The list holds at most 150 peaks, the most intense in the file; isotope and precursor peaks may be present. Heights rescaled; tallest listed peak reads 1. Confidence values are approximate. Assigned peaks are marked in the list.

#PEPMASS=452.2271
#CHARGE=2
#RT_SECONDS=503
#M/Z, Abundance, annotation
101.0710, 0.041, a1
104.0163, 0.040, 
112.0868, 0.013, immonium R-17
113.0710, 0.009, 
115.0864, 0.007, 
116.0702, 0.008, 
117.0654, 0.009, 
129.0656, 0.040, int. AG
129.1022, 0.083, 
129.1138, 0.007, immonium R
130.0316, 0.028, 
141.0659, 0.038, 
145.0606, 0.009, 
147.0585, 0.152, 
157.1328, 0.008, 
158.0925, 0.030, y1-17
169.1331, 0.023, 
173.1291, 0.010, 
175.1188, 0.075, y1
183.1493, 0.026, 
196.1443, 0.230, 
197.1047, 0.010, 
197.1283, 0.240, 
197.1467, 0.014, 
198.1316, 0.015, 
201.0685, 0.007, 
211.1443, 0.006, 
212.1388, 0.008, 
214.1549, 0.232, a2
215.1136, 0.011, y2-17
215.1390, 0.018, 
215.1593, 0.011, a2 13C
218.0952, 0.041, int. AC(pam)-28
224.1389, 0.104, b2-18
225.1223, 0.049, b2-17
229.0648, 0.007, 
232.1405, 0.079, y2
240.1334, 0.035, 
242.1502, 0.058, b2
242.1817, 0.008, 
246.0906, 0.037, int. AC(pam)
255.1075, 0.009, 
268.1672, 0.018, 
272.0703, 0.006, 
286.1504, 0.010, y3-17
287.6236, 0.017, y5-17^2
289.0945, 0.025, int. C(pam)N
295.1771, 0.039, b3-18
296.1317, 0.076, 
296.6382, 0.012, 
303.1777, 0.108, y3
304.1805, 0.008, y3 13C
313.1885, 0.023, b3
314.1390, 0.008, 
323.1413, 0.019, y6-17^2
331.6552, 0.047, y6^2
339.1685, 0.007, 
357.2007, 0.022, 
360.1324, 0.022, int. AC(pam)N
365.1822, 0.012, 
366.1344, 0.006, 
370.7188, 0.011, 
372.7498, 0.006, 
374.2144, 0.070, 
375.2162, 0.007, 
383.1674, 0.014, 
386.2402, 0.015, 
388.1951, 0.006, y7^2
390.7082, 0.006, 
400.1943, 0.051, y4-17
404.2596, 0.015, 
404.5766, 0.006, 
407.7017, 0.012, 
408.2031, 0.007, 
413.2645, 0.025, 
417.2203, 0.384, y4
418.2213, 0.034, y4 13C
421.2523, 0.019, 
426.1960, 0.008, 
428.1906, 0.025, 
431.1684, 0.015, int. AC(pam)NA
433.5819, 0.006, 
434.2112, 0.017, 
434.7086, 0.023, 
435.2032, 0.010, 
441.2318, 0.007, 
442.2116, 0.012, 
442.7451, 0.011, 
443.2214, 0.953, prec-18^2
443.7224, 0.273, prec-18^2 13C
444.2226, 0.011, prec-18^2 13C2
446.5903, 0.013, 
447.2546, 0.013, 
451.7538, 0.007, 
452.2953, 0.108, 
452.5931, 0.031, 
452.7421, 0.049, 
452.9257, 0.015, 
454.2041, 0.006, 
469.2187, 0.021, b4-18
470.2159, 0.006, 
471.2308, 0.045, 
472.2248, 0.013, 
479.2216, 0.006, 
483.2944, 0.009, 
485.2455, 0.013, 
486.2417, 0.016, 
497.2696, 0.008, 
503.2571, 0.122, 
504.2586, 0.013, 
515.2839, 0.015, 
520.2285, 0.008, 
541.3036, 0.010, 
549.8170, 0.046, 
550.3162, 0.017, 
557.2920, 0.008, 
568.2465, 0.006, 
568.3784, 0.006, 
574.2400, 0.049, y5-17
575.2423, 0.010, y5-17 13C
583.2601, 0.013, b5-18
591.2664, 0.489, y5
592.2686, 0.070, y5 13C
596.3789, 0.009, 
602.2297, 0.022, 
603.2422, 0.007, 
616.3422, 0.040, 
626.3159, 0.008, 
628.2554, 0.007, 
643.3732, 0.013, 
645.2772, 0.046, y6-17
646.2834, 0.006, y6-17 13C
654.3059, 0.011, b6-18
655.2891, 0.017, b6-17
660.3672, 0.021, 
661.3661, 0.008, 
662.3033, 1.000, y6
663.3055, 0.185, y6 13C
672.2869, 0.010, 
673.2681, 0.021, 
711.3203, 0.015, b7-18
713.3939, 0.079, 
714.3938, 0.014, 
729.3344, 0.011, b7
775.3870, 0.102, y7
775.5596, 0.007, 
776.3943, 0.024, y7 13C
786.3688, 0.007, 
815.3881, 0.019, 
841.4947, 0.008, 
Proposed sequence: QLAC(pam)NAGR (0.90)
Modified residues: propionamide on C4 | Formula: C35H62N14O12S | Theoretical neutral mass: 902.4392 Da | Precursor error: +0.5 ppm | Intensity explained: 67% | Bond coverage: 7 of 7 | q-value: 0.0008 | Taxon: Akkermansia muciniphila | Precursor neutral mass: 902.440 Da

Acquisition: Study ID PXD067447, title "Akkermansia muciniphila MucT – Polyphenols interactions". Organism(s): Akkermansia muciniphila ATCC BAA-835. Sample details: strain: MucT (ATCC BAA-835); material: cells; medium: basal medium; treatment: vehicle control; time: 21 h. Peptides were generated by digestion with trypsin. Fragmentation by HCD; spectra measured on Orbitrap Exploris 480.